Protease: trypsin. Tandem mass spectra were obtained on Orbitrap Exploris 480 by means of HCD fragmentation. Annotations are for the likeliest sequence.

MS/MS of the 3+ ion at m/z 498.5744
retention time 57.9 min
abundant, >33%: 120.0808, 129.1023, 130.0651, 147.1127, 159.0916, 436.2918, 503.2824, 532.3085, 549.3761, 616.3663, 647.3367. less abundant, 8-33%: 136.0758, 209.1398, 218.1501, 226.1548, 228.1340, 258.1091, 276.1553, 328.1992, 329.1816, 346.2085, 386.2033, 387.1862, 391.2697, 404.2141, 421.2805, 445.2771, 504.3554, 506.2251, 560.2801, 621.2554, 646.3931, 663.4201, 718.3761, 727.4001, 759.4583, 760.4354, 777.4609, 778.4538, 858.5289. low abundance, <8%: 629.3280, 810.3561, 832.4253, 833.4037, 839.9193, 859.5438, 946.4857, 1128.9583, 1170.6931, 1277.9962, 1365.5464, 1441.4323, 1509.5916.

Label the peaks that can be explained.
m/z 147.1127: y1 +K
m/z 276.1553: y2 +E
m/z 404.2141: y3 +Q
m/z 503.2824: y4 +V
m/z 616.3663: y5 +L
m/z 506.2251: b4
m/z 621.2554: b5 +D
m/z 129.1023: y1-H2O
m/z 386.2033: y3-H2O
m/z 387.1862: y3-NH3
m/z 727.4001: y6-NH3
m/z 120.0808: F immonium

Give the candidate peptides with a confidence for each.
FTQEDEQLVQEK
Confidence in the match: 0.99

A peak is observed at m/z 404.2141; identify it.
The peak at m/z 404.2141 is the ion y3, which here means the last 3 residues (QEK), charge 1+.